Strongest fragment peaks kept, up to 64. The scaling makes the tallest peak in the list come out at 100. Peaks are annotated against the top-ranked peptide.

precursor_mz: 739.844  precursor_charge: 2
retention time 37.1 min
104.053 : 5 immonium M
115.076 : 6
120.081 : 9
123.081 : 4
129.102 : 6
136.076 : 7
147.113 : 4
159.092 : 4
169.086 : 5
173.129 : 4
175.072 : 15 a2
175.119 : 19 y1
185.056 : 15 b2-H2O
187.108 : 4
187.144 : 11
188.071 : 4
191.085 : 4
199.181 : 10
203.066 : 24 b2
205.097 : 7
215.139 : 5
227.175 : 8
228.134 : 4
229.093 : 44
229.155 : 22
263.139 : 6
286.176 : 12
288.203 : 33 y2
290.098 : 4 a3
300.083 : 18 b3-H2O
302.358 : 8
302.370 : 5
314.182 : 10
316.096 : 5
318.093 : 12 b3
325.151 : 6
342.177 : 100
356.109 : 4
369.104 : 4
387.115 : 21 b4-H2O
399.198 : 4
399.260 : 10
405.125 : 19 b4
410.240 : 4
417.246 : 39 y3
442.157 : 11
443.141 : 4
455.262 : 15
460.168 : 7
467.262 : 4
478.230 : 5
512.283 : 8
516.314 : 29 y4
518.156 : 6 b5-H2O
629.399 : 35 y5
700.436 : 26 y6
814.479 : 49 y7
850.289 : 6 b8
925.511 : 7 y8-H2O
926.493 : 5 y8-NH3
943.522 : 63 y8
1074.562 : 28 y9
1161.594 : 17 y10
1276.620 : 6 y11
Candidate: DSDSMENALVELR [99%]
Modified residues: none | Formula: C59H99N17O25S | Theoretical neutral mass: 1477.6719 Da | Matched intensity: 55% | Bond coverage: 11 of 12 | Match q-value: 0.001 | Protein's organism: Legionella pneumophila | Neutral mass: 1477.673 Da | Order not shown by the fragments: D1-S2

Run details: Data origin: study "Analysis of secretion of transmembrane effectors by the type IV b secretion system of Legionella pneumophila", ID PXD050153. The sample under study is from Legionella pneumophila. The protein sample was treated with trypsin for digestion. Spectra from Q Exactive, fragmentation method HCD.